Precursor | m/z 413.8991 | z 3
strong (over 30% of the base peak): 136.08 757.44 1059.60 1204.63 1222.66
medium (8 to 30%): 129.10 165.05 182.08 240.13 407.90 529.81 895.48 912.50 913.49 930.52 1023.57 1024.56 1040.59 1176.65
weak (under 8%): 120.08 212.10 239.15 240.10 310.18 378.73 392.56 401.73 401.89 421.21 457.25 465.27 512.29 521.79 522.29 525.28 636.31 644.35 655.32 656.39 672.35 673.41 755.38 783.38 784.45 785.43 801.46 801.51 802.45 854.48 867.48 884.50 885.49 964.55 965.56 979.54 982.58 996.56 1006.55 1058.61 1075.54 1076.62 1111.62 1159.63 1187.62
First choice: QEKRFIQKY [confident]
PTMs: none
Precursor mass error: -1.4 ppm
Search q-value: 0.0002
Species: Homo sapiens
Observed mass: 1238.675 Da
Peak labels: 182.08 y1 | 310.18 y2 | 854.48 y6 | 982.58 y7 | 1111.62 y8 | 802.45 b6 | 401.73 b6(2+) | 930.52 b7 | 1058.61 b8 | 529.81 b8(2+) | 421.21 y3-NH3 | 965.56 y7-NH3 | 240.10 b2-H2O | 525.28 b4-NH3 | 672.35 b5-NH3 | 784.45 b6-H2O | 785.43 b6-NH3 | 912.50 b7-H2O | 913.49 b7-NH3 | 407.90 parent-H2O(3+) | 120.08 immonium F | 136.08 immonium Y

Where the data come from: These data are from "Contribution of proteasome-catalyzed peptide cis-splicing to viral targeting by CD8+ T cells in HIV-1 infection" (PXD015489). The sample is from Homo sapiens. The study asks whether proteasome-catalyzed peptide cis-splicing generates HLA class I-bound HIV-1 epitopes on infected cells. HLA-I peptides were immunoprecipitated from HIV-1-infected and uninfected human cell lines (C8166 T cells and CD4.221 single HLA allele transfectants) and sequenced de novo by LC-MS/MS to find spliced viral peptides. Sample conditions: strain: C8166; material: T cell line cells; treatment: HIV-1 IIIB infection; extract: HLA class I-bound peptides (W6/32 immunoprecipitation). Digestion enzyme: none used. Source instrument: Orbitrap Fusion Lumos.